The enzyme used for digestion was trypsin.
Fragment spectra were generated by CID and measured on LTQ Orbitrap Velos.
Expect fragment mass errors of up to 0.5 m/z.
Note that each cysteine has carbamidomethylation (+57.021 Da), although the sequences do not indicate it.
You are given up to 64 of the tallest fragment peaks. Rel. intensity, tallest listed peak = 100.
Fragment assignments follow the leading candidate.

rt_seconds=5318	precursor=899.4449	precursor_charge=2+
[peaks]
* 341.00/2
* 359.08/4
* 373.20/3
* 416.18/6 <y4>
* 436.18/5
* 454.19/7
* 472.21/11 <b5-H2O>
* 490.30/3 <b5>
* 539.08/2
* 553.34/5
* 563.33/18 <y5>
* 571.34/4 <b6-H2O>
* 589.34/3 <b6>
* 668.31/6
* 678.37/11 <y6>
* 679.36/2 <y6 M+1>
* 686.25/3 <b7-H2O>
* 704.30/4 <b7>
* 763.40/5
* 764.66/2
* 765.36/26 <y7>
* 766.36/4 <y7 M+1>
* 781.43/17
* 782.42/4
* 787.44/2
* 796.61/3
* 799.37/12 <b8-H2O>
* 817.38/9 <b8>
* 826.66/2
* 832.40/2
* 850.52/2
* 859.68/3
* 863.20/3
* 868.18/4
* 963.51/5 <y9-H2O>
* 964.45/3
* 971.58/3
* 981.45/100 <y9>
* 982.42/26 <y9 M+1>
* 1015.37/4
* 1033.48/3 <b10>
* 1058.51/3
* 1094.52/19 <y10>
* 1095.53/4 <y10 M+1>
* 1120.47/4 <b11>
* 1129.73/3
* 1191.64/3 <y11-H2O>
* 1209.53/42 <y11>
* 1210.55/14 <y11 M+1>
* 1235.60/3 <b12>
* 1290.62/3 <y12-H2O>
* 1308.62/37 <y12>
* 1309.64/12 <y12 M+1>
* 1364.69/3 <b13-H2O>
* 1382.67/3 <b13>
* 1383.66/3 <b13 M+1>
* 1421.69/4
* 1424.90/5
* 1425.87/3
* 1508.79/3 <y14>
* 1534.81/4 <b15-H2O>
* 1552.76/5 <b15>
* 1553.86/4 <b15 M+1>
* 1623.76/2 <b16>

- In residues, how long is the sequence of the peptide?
  Residue count: 17.

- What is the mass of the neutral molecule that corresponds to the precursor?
  The calculation (m/z − 1.00728) × 2 returns 1796.875 Da.

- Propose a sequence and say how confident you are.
  STTSIVDISESDFGLAR, very strong